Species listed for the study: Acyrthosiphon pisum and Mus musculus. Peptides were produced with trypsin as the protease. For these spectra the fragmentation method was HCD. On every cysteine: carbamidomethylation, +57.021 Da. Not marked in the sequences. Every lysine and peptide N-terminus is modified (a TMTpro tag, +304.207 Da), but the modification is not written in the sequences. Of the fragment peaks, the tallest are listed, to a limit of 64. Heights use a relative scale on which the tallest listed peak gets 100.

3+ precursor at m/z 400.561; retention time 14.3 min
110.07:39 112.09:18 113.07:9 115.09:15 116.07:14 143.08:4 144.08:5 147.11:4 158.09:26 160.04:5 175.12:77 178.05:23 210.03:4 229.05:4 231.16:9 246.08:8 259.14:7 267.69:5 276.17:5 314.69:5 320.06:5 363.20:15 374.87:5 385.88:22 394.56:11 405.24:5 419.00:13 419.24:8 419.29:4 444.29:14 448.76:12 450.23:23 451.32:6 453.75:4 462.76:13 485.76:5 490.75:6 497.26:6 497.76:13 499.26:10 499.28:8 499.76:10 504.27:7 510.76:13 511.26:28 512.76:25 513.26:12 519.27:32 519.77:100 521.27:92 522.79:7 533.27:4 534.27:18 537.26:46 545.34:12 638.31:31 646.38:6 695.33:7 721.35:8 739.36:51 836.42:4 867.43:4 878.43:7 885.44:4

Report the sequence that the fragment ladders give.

The precursor has m/z 400.561 and charge 3+, which gives a neutral mass of 1198.661 Da.

y ions in order from the C-terminus, measured from water plus a proton (19.018):
y1 175.12: +156.10 = R
y2 276.17: +101.05 = T
y3 363.20: +87.03 = S
y4 450.23: +87.03 = S
y5 537.26: +87.03 = S
y6 638.31: +101.05 = T
y7 739.36: +101.05 = T
Remainder from the last y ion to MH+: 460.31 = R with the terminal +304.21

RTTSSSTR, calculated mass 1198.659 Da, is the peptide that was matched.

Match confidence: 0.99
Marked peaks:
112.09  imm(R-NH3)
158.09  y1-NH3
175.12  y1
231.16  b1++
259.14  y2-NH3
276.17  y2
363.20  y3
394.56  parent-H2O+++
419.24  b5++
450.23  y4
453.75  b6-H2O++
462.76  b6++
504.27  b7-H2O++
537.26  y5
545.34  b2-NH3
638.31  y6
646.38  b3-NH3
721.35  y7-H2O
739.36  y7